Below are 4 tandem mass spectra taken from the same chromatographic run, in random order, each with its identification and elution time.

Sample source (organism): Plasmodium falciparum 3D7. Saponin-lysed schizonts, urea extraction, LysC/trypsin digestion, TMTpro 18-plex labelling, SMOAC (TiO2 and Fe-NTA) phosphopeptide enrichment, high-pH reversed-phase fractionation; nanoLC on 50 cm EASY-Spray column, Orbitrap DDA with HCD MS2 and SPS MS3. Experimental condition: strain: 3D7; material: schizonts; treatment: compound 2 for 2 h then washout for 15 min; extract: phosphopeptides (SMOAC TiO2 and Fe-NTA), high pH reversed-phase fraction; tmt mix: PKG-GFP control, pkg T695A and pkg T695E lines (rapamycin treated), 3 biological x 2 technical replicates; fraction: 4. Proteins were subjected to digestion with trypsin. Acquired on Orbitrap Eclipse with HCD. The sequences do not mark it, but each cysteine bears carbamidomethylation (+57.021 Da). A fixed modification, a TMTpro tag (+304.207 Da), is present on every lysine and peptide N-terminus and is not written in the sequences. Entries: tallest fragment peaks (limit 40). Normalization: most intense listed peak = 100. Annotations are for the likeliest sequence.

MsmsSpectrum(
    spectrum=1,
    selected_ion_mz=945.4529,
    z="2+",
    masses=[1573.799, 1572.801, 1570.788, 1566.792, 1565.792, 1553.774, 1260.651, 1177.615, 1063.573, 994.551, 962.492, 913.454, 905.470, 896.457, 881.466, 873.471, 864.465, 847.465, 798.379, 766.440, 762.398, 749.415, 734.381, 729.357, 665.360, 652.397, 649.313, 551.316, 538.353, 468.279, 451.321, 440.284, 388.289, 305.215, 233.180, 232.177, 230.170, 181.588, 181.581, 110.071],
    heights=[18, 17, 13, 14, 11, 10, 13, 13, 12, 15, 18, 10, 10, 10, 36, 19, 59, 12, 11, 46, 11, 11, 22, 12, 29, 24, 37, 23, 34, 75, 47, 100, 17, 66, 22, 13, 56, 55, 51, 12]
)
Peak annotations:
mz,ion
451.32,y1
538.35,y2
652.40,y3
766.44,y4
881.47,y5
994.55,y6
468.28,b1
729.36,b3
749.42,y4-NH3
1063.57,y7-H3PO4
1177.62,y8-H3PO4
551.32,b2-CH4SO
665.36,b3-CH4SO
798.38,b4-H3PO4
440.28,a1
896.46,precursor-H3PO4²⁺
913.45,precursor-CH4SO²⁺
305.22,whole tag
Best hit: YM[+15.9949]NS[+79.9663]IDNNSK (confidence 99%)
Retention time: 49.6 min

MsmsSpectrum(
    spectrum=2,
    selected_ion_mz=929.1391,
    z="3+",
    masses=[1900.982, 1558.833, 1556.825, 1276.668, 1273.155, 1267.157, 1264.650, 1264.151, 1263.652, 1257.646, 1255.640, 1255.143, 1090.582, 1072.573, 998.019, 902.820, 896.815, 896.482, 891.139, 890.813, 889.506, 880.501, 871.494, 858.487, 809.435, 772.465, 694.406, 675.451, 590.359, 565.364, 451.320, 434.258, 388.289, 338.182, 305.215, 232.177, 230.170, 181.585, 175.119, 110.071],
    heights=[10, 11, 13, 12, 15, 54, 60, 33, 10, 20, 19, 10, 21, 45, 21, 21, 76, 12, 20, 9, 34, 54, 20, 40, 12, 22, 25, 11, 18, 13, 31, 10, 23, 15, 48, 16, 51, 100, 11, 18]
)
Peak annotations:
mz,ion
451.32,y1
565.36,y2
694.41,y3
809.44,y4
434.26,b1
590.36,b2
772.47,b4-H3PO4
1072.57,b7-H3PO4
675.45,a3
896.48,precursor-H3PO4³⁺
305.22,whole tag
Best hit: ERIS[+79.9663]NADENMKDENK (confidence 99%)
Retention time: 51.4 min

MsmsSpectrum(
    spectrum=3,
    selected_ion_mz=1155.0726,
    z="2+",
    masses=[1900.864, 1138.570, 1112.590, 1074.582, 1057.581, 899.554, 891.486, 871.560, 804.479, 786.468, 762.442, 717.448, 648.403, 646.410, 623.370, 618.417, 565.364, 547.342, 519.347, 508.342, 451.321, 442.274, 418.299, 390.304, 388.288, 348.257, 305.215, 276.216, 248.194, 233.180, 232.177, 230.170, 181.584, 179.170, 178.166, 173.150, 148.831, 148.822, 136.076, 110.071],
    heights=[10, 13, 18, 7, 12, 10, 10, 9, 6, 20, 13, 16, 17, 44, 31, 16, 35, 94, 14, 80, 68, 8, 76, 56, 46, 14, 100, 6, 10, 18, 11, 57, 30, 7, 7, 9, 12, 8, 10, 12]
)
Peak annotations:
mz,ion
451.32,y1
565.36,y2
418.30,b1
547.34,b2
646.41,b3
717.45,b4
648.40,y3-CH4SO
762.44,y4-CH4SO
891.49,y5-CH4SO
786.47,b5-H3PO4
899.55,b6-H3PO4
390.30,a1
519.35,a2
618.42,a3
305.22,whole tag
Best hit: IEVAS[+79.9663]LNNEENM[+15.9949]NK (confidence 99%)
Retention time: 80.2 min

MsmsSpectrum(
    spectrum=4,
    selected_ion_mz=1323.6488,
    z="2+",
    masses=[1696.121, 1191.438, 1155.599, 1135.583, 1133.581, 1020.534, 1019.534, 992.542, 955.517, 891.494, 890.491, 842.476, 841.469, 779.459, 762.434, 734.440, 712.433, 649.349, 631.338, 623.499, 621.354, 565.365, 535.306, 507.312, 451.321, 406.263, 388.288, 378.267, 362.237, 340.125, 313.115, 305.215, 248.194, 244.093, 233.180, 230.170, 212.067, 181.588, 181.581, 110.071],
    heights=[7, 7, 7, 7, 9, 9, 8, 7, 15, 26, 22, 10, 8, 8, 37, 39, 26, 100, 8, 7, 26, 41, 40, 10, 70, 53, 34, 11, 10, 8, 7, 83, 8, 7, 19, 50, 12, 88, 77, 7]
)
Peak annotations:
mz,ion
451.32,y1
565.37,y2
712.43,y3
841.47,y4
955.52,y5
406.26,b1
535.31,b2
649.35,b3
762.43,b4
890.49,b5
1019.53,b6
1133.58,b7
631.34,b3-H2O
378.27,a1
507.31,a2
621.35,a3
734.44,a4
244.09,internal EN
305.22,whole tag
1020.53,b6 iso1
Best hit: TENIQENNNDTNNEFNK (confidence 99%)
Retention time: 53.9 min